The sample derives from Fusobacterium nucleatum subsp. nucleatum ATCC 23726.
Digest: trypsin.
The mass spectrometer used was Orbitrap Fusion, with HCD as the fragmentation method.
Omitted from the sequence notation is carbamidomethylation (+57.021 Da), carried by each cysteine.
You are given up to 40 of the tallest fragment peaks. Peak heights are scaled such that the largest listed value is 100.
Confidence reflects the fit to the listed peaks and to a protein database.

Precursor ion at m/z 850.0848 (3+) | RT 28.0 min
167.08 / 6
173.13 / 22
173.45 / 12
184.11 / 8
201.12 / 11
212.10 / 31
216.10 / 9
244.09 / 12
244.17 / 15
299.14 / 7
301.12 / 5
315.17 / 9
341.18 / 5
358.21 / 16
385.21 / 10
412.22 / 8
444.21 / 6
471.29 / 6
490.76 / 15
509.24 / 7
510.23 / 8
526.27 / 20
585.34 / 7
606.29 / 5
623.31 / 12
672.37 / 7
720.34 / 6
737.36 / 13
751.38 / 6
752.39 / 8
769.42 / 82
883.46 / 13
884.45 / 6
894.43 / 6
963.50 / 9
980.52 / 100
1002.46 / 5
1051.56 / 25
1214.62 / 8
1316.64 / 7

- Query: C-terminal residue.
  Lysine, i.e. K.

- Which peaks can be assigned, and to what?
  173.13,a2
184.11,PN-CO internal
201.12,b2
212.10,PN internal
216.10,NT internal
244.09,NE internal
244.17,y2
299.14,NPS internal
301.12,NEG internal
315.17,b3
341.18,y3-NH3
358.21,y3
385.21,y7++
412.22,PSNI internal
444.21,b4
471.29,y4
490.76,y9++
510.23,PNPSN internal
585.34,y5
672.37,y6
752.39,y7-NH3
769.42,y7
883.46,y8
963.50,y9-NH3
980.52,y9
1002.46,b10-H2O
1051.56,y10
1214.62,y11
1316.64,b13-H2O

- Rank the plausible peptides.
  1) SLNEGATLM(ox)SVNTYAPNPSNINPK | 99%

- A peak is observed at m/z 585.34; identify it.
  Identity of m/z 585.34: y5 - the last 5 residues (NINPK), charge 1+.

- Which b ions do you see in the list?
  b2, b3 and b4.

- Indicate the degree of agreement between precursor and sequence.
  That is an error of +2.0 ppm, since the calculated m/z is 850.0831.